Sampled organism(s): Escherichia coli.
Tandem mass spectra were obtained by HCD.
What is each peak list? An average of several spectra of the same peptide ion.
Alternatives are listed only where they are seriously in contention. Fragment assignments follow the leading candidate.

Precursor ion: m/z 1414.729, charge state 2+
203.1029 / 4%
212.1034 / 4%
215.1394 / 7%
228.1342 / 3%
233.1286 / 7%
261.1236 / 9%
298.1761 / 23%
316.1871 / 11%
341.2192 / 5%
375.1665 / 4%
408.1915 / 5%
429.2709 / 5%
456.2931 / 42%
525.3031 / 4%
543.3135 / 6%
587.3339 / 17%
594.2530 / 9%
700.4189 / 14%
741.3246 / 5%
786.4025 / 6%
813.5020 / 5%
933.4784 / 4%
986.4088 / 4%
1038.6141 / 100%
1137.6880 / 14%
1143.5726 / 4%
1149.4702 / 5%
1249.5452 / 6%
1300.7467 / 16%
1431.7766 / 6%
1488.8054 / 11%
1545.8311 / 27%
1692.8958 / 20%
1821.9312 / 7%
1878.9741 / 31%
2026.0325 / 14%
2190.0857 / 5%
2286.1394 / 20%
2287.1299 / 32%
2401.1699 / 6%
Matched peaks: {"y(4)": 456.29, "y(5)": 587.33, "y(6)": 700.42, "y(7)": 813.50, "y(9)": 1038.61, "y(10)": 1137.69, "y(11)": 1300.75, "y(12)": 1431.78, "y(13)": 1488.81, "y(14)": 1545.83, "y(15)": 1692.90, "y(16)": 1821.93, "y(17)": 1878.97, "y(18)": 2026.03, "y(20)": 2286.14, "y(20) 2+": 1143.57, "b(2)": 203.10, "b(3)": 316.19, "b(4)": 429.27, "b(5)": 543.31, "b(3)-H2O": 298.18, "b(5)-H2O": 525.30, "b(7)-NH3": 786.40, "b(8)-NH3": 933.48, "int. NP": 212.10, "int. TL": 215.14, "int. LN": 228.13, "int. PY-CO": 233.13, "int. PY": 261.12, "int. LLN": 341.22, "int. NPY": 375.17, "int. PYF": 408.19, "int. PYFGE": 594.25, "int. PYFGEF": 741.32, "y(20) isotope": 2287.13}
Best candidate: TTLLNPYFGEFGGMYVPQILMPALR - 99%
PTMs: none
Elemental formula: C133H202N30O34S2
Intensity explained: 95%
Taxon: Escherichia coli
Order taken from the database: P6-Y7, P17-Q18, P22-R25